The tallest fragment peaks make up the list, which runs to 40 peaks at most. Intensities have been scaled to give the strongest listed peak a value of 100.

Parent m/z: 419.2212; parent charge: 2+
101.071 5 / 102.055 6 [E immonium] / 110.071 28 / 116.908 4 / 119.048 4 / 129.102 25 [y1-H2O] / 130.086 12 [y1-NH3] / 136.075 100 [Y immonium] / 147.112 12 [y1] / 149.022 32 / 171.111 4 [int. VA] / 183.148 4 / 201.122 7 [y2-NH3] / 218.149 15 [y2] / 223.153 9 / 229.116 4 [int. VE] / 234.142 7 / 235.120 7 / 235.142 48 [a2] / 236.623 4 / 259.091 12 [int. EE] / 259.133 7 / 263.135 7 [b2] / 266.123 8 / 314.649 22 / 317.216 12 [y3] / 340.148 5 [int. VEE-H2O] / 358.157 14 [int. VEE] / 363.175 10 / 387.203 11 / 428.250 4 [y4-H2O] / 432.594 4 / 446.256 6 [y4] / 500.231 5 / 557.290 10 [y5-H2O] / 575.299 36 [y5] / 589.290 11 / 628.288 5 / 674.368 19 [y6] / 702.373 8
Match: YVEEVAK
Confidence: firm, 99%
Modifications: none; Calculated monoisotopic mass: 836.4280 Da; Precursor mass error: -0.2 ppm; Explained intensity: 65%; Cleavages seen: 6 of 6; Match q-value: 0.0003; Protein: Elongation factor Ts (tsf, A0ABX6J8I0); Position in protein: 267-273; Protein's organism: Blautia producta; Measured neutral mass: 836.428 Da

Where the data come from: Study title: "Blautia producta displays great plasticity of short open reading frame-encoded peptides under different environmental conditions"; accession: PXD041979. The sample was sourced from Blautia producta ATCC 27340 = DSM 2950. Cells were lysed by freeze-thaw in guanidine buffer. Large proteins were depleted by ACN precipitation with NaCl/TFA (acidic) or TEAB (basic). Samples were trypsin-digested for bottom-up C18 nanoLC-MS/MS (Q Exactive Plus, DDA HCD) or run intact by top-down C4 LC-FAIMS-MS/MS (Orbitrap Fusion Lumos). Sample conditions: strain: DSM 2950; genome: CP039126; material: cells; time: exponential phase; medium: YCFA; extract: low-molecular-weight fraction, basic depletion (ACN/TEAB). Proteolysis was carried out with trypsin. Fragmentation by HCD.